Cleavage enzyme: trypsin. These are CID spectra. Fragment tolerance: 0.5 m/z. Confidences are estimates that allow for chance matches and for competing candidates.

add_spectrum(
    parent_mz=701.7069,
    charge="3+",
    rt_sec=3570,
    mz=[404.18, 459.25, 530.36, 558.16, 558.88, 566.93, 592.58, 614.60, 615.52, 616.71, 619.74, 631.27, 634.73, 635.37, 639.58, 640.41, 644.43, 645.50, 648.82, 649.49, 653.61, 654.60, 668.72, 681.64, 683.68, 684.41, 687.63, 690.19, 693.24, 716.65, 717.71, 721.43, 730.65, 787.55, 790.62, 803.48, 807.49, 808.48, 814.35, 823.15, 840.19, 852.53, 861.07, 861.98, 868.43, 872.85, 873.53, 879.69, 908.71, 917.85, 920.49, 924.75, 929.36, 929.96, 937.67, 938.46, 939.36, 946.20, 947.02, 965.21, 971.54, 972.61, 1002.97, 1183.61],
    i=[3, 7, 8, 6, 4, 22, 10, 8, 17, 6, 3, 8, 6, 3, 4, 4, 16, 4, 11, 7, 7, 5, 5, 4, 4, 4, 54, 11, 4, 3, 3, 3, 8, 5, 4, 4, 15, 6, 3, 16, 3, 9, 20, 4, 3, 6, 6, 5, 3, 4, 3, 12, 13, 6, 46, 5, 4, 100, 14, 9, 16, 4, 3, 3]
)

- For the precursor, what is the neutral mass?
  With 1.00728 as the proton mass, (m/z − 1.00728) × 3 = 2102.099 Da.

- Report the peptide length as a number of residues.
  18 residues in total.

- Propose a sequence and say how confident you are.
  VIGLDKESEPDIYNAIK(carb)R [0.90]

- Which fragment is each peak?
  459.25: y3, 530.36: y4, 644.43: y5, 807.49: y6, 920.49: y7, 566.93: y9++, 803.48: y13++, 861.07: y14++, 946.20: y16++, 971.54: b9, 1183.61: b11, 592.58: b11++, 648.82: b12++, 787.55: b14++, 823.15: b15++, 965.21: b17++, 631.27: y10++ or y16+++, 645.50: y5 13C, 808.48: y6 13C, 972.61: b9 13C

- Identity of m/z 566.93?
  The peak at m/z 566.93 is assigned to y9++, which represents the last 9 residues (PDIYNAIKR), charge 2+.

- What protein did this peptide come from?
  Phosphoenolpyruvate carboxykinase (ATP) (pckA, A0A1M6AEM9, Butyrivibrio fibrisolvens), residues 283 to 300; it is shared, with other genes numbering 1.